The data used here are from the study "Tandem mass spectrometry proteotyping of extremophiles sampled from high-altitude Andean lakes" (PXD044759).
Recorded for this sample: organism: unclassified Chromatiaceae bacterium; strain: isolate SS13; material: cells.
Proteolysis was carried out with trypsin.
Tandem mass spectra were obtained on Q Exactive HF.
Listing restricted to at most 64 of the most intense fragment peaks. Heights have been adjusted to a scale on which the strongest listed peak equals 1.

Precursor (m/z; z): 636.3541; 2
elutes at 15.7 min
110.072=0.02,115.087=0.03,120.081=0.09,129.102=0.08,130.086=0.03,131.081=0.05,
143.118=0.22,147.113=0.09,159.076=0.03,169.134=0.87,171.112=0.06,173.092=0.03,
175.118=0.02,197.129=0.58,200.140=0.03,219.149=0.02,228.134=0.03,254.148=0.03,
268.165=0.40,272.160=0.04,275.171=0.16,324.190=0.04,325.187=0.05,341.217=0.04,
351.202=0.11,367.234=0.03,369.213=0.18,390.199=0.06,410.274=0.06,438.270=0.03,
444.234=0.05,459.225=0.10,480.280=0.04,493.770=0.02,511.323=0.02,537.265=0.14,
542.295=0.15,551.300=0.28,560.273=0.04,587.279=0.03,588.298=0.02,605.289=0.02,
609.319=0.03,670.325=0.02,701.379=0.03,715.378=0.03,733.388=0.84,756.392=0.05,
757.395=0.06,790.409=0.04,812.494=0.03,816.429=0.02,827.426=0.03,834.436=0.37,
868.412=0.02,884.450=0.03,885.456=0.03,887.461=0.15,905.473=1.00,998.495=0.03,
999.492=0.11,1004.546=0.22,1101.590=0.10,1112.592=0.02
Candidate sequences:
1. GLPVATPVFDGAK (confidence 99%)
Molecular formula: C59H94N14O17 | Monoisotopic mass: 1270.6921 Da | Neutral mass: 1270.694 Da
Explained peaks: y1 (147.113); y3 (275.171); y4 (390.199); y5 (537.265); y7 (733.388); y8 (834.436); y9 (905.473); y10 (1004.546); y11 (1101.590); y11(2+) (551.300); b2 (171.112); b3 (268.165); b4 (367.234); b5 (438.270); y1-H2O (129.102); y1-NH3 (130.086); y2-H2O (200.140); y7-H2O (715.378); y8-H2O (816.429); y9-H2O (887.461); y9-H2O(2+) (444.234); y10-H2O(2+) (493.770); y11-H2O(2+) (542.295); a2 (143.118); a5 (410.274); int. PV-CO (169.134); int. AT (173.092); int. PV (197.129); int. PVAT (369.213); int. PVFD (459.225); int. PVFDGA (587.279); imm(F) (120.081)
Further peaks fit a co-eluting peptide: SAINQFEGYIK (2+), giving b2 (159.076); b3 (272.160); y4 (480.280); y6 (756.392); y7 (884.450); y8 (998.495)